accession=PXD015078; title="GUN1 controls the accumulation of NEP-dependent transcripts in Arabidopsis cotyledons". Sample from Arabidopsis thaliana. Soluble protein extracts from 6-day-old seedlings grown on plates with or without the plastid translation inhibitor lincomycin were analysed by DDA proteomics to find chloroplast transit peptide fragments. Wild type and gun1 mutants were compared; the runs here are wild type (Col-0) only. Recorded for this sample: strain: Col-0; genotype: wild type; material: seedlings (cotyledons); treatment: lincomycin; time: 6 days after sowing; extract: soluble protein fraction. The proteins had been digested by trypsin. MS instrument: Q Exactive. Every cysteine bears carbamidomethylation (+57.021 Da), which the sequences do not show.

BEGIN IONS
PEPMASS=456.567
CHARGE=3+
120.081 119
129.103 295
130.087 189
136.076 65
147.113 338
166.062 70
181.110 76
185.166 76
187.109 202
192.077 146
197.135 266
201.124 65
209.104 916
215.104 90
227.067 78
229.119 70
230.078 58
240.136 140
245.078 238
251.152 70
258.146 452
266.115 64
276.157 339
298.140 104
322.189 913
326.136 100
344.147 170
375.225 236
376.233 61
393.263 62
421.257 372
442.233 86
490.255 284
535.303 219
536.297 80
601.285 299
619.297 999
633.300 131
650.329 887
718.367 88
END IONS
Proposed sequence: AHLVNDVEDVEK
Match confidence: high, 99%
Could also be: none close
Modified residues: none | Chemical formula: C58H94N16O22 | Share of listed intensity explained: 87% | Bond coverage: 10 of 11 | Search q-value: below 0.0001
Matched peaks: 619.297 y5, 209.104 b2, 322.189 b3, 650.329 b6, 258.146 y2-H2O, 421.257 b4, 276.157 y2, 147.113 y1, 601.285 y5-H2O, 129.103 y1-H2O, 490.255 y4, 245.078 internal ED, 375.225 y3, 535.303 b5, 187.109 internal DV-CO, 130.087 y1-NH3, 344.147 internal DVE, 633.300 b6-NH3, 326.136 internal DVE-H2O, 215.104 internal DV, 718.367 y6, 442.233 internal LVND, 227.067 internal ED-H2O, 181.110 a2, 251.152 internal HL, 229.119 internal VE, 201.124 internal VE-CO, 393.263 a4, 230.078 internal ND